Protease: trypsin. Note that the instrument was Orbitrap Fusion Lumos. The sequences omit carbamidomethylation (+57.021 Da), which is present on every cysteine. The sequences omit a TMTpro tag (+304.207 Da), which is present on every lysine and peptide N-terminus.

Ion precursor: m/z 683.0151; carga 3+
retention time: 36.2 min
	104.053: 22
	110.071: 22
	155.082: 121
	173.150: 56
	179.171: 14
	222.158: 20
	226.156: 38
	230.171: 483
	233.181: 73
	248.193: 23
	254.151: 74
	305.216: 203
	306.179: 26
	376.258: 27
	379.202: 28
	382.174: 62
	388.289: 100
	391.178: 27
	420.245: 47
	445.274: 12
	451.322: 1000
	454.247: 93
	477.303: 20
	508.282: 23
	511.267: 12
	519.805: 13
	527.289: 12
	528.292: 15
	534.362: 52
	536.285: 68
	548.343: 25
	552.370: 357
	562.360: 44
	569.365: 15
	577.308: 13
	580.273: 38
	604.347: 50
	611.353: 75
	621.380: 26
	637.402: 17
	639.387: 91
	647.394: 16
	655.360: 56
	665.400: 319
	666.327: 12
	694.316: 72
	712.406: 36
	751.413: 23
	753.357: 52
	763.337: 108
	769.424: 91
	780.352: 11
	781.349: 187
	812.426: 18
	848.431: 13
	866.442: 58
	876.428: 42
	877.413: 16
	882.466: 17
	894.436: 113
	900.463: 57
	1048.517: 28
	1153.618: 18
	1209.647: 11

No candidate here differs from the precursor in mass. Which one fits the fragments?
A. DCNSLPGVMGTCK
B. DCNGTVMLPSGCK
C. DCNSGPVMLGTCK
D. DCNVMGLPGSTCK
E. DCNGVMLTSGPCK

A, which is DCNSLPGVMGTCK. b and y ions matched in the spectrum: 14 for A, 6 for B, 10 for C, 7 for D and 6 for E.

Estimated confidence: 0.99
Marked peaks: 104.053 imm M, 155.082 PG internal, 254.151 PGV internal, 305.216 whole tag, 306.179 y(2)++, 420.245 b(1), 451.322 y(1), 577.308 y(8)++, 580.273 b(2), 611.353 y(2), 666.327 a(3), 694.316 b(3), 712.406 y(3), 751.413 y(4)-H2O, 753.357 a(4), 763.337 b(4)-H2O, 769.424 y(4), 781.349 b(4), 866.442 a(5), 876.428 b(5)-H2O, 877.413 b(5)-NH3, 894.436 b(5), 900.463 y(5), 1048.517 b(7), 1153.618 y(8)